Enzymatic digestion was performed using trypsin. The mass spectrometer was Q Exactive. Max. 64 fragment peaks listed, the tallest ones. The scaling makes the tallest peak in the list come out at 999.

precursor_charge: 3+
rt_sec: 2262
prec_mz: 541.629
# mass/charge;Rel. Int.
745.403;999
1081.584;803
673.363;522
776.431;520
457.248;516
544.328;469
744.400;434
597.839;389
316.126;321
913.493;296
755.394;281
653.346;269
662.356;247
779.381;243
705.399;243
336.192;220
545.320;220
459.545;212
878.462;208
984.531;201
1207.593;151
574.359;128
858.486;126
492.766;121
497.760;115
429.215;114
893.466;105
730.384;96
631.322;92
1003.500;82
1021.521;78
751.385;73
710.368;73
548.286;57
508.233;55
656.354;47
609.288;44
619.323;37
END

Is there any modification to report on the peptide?
Nope.

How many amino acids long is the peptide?
Its length is 15 residues.

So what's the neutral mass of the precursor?
The expression (m/z − 1.00728) × 3 evaluates to 1621.865 Da.

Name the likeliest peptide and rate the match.
  IWELPAHAMTGLVGK	confident

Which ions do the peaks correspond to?
- y6, 574.359
- y7, 705.399
- y8, 776.431
- y9, 913.493
- y9++, 457.248
- y10, 984.531
- y10++, 492.766
- y11, 1081.584
- y12++, 597.839
- y13++, 662.356
- y14++, 755.394
- b3, 429.215
- b11, 1207.593
- b13++, 710.368
- y13-H2O++, 653.346
- int. WE, 316.126
- int. PAHAM, 508.233